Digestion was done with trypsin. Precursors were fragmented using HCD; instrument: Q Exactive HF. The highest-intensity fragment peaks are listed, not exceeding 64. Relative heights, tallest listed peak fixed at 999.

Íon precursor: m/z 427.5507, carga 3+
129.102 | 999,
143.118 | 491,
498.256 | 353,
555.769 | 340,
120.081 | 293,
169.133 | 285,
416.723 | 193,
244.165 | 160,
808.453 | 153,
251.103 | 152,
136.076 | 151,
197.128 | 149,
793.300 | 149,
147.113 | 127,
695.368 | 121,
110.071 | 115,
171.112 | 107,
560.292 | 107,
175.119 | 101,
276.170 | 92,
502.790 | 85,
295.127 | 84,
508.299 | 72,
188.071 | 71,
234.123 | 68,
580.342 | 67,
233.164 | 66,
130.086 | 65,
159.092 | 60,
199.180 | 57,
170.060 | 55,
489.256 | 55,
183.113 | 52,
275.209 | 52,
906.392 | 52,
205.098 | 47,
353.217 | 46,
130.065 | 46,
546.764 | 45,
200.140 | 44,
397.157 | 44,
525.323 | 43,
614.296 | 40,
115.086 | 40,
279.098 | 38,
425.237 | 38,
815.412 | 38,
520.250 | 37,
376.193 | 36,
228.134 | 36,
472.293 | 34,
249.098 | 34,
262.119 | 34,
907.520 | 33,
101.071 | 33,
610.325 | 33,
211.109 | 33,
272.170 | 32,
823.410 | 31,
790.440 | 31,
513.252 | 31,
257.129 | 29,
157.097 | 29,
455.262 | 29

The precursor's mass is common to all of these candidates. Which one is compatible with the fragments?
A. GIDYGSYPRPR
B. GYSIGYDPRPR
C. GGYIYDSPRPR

GIDYGSYPRPR (A). b and y ions that find a matching peak: 7 for A, 3 for B and 3 for C.

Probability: 0.99
Matched peaks:
immonium Y 136.076
a2 143.118
b2 171.112
y1 175.119
y2 272.170
y7++ 416.723
y8++ 498.256
y4-NH3 508.299
y4 525.323
y9-H2O++ 546.764
y9++ 555.769
y7-NH3 815.412
Probably co-isolated: FKPVIDASFKK, charge 3, m/z 427.25; its peaks: y1 147.113, y2 275.209, b2 276.170, b4 472.293, y5 580.342, y6 695.368, y7 808.453, y8 907.520